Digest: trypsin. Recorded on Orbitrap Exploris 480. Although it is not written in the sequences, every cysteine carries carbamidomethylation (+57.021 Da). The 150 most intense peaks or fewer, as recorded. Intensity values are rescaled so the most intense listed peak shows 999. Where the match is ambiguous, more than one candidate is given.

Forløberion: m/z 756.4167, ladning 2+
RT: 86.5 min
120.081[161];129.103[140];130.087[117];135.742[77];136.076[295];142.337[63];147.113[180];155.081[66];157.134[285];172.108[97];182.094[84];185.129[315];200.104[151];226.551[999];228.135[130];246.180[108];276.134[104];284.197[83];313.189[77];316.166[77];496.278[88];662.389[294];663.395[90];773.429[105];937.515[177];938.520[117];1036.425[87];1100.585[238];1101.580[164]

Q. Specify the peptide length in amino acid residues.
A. 13 amino acid residues.

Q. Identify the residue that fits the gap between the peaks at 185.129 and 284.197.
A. Gap: 99.068 | Match: valine (V) | Residue mass: 99.068

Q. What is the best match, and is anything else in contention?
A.
* ALVQYFQPFASIK (confidence 0.99)

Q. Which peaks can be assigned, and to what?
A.
* 120.081 = Imm-F
* 129.103 = y1-H2O+
* 130.087 = y1-NH3+
* 136.076 = Imm-Y
* 147.113 = y1+
* 157.134 = a2+
* 185.129 = b2+
* 228.135 = internal-VQ
* 276.134 = internal-FQ
* 284.197 = b3+
* 316.166 = internal-PFA
* 662.389 = y6+
* 663.395 = y6+ M+1
* 937.515 = y8+
* 938.520 = y8+ M+1
* 1100.585 = y9+
* 1101.580 = y9+ M+1